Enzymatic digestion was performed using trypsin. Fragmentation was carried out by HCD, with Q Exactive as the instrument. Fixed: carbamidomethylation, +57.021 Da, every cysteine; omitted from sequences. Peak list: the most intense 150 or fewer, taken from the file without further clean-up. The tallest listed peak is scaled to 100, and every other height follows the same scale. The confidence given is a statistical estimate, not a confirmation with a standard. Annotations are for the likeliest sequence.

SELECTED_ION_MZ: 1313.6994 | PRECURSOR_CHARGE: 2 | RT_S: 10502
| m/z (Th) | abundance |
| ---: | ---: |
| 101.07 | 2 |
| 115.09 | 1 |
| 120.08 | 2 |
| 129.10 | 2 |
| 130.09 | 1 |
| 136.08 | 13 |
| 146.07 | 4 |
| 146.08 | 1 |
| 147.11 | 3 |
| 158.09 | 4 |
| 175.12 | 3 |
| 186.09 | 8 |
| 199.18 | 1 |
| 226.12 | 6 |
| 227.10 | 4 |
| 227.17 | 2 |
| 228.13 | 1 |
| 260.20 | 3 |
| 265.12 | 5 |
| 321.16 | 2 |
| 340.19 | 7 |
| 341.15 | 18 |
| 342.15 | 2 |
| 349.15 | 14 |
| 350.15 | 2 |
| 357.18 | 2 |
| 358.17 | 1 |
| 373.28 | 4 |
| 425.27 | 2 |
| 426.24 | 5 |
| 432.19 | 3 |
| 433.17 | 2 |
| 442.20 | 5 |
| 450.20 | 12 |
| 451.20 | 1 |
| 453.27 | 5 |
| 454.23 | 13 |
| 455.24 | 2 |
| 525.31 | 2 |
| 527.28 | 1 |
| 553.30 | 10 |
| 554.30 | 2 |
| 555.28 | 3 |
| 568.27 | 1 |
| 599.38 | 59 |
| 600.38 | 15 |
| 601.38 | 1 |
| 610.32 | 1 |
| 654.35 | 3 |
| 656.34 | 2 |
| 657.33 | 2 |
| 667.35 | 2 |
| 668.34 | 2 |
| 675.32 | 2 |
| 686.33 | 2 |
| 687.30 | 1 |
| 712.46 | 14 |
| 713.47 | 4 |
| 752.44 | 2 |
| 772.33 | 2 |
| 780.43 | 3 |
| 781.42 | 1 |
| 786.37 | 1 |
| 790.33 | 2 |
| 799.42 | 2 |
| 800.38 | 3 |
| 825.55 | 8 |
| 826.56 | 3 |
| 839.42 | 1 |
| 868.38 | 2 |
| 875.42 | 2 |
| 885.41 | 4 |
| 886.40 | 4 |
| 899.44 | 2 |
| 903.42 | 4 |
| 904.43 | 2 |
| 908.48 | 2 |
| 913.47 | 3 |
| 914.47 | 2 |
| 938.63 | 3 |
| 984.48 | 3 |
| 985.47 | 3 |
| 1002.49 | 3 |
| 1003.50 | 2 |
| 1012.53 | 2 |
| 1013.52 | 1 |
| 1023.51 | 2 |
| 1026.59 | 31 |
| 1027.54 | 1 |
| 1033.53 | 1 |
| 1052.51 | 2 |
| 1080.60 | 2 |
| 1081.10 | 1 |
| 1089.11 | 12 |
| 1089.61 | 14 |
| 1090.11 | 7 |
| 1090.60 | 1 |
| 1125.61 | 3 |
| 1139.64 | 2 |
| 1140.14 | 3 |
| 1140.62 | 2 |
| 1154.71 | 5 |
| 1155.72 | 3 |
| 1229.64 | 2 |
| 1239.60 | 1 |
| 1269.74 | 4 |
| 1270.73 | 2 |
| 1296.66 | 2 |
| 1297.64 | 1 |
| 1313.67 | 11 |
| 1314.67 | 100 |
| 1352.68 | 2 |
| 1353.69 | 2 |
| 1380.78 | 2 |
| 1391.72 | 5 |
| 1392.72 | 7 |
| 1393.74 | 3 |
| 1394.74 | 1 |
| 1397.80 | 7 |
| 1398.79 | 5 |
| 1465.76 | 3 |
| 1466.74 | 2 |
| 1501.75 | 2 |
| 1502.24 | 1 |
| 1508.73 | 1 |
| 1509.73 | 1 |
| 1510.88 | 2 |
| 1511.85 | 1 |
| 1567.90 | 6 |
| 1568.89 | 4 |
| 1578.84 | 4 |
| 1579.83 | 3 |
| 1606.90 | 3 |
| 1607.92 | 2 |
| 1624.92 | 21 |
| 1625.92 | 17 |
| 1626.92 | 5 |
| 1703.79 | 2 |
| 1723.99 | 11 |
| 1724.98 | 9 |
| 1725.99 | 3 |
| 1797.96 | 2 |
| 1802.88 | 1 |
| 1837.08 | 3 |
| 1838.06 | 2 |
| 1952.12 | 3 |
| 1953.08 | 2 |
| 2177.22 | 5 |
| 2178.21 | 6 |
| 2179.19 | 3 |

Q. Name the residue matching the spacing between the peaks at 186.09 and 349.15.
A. Observed difference: 163.06. Matching residue: tyrosine (Y). Residue mass: 163.06.

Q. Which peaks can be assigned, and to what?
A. 147.11 = y1 | 260.20 = y2 | 373.28 = y3 | 599.38 = y5 | 712.46 = y6 | 825.55 = y7 | 938.63 = y8 | 1154.71 = y10 | 1269.74 = y11 | 1397.80 = y12 | 1510.88 = y13 | 1567.90 = y14 | 1624.92 = y15 | 1723.99 = y16 | 1837.08 = y17 | 1952.12 = y18 | 2177.22 = y20 | 1089.11 = y20++ | 1139.64 = y21++ | 186.09 = b2 | 349.15 = b3 | 450.20 = b4 | 675.32 = b6 | 903.42 = b8 | 1002.49 = b9 | 129.10 = y1-H2O | 130.09 = y1-NH3 | 1380.78 = y12-NH3 | 1606.90 = y15-H2O | 1080.60 = y20-NH3++ | 432.19 = b4-H2O | 433.17 = b4-NH3 | 772.33 = b7-H2O | 885.41 = b8-H2O | 886.40 = b8-NH3 | 984.48 = b9-H2O | 158.09 = a2 | 321.16 = a3 | 199.18 = int IL-CO | 226.12 = int PQ | 227.10 = int PE | 227.17 = int IL | 228.13 = int GGI | 265.12 = int YT | 340.19 = int LPE | 341.15 = int PQD | 357.18 = int QDI | 442.20 = int TPQD | 453.27 = int LLPE | 454.23 = int PQDI | 553.30 = int PQDIV | 610.32 = int PQDIVG | 101.07 = immonium Q | 136.08 = immonium Y | 342.15 = int PQD M+1 | 350.15 = b3 M+1 | 451.20 = b4 M+1 | 554.30 = int PQDIV M+1 | 600.38 = y5 M+1 | 601.38 = y5 M+2 | 713.47 = y6 M+1 | 904.43 = b8 M+1 | 1003.50 = b9 M+1 | 1081.10 = y20-NH3++ M+1 | 1089.61 = y20++ M+1 | 1090.11 = y20++ M+2 | 1090.60 = y20++ M+3 | 1140.14 = y21++ M+1 | 1155.72 = y10 M+1 | 1270.73 = y11 M+1 | 1398.79 = y12 M+1 | 1568.89 = y14 M+1 | 1625.92 = y15 M+1 | 1626.92 = y15 M+2 | 1724.98 = y16 M+1 | 1725.99 = y16 M+2

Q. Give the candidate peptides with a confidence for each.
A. NAYTPQDIVGGIQDSEILLPELLK - 0.99

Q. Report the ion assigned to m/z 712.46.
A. At m/z 712.46: y6, corresponding to the last 6 residues (LPELLK), charge 1+.

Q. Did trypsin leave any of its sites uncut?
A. Missed cleavages: none.

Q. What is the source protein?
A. N-acetylgalactosamine-6-sulfatase (GALNS, A0A8V0XWJ8, Gallus gallus), residues 96 to 119.